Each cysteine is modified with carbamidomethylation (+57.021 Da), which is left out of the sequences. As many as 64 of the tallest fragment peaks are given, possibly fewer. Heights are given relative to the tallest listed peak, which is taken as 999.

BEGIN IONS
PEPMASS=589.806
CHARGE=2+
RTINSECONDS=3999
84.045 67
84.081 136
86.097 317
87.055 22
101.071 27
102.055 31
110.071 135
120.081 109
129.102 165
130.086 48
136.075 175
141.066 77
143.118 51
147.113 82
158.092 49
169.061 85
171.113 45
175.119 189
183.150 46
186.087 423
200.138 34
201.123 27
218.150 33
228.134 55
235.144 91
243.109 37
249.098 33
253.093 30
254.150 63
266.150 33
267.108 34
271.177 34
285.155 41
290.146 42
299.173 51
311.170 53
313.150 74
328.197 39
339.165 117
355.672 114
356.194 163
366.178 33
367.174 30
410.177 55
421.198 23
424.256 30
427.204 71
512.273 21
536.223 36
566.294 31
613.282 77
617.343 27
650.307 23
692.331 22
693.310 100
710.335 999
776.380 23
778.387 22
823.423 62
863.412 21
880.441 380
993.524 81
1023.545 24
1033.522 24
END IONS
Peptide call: ANIGIPWHDR (confidence 99%)
Modifications: none | Molecular formula: C53H79N17O14 | Monoisotopic mass: 1177.5992 Da | Share of listed intensity explained: 70% | Bonds covered: 8 of 9 | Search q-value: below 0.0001 | Protein: Glycogen [starch] synthase (MEDL_19582, A0A8S3RBC4) | Precursor neutral mass: 1177.597 Da
What each peak is:
mz,ion
86.097,imm(L/I)
87.055,imm(N)
110.071,imm(H)
143.118,int IG-CO
158.092,a2+
169.061,b2-NH3+
171.113,int IG
175.119,y1+
186.087,b2+
200.138,int NI-CO
228.134,int NI
253.093,int HD
271.177,a3+
285.155,int NIG
290.146,y2+
299.173,b3+
328.197,a4+
339.165,b4-NH3+
355.672,y5++
356.194,b4+
410.177,y3-NH3+
421.198,int PWH
427.204,y3+
536.223,int PWHD
613.282,y4+
692.331,y5-H2O+
693.310,y5-NH3+
710.335,y5+
823.423,y6+
863.412,y7-NH3+
880.441,y7+
993.524,y8+

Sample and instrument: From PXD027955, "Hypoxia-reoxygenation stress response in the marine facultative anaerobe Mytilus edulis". Sample organism: Mytilus edulis. Sample details: material: digestive gland mitochondria; extract: phosphoprotein enrichment; treatment: hypoxia-reoxygenation (10 min anoxia, 15 min reoxygenation). Proteins were subjected to digestion with trypsin. Data were collected on Q Exactive.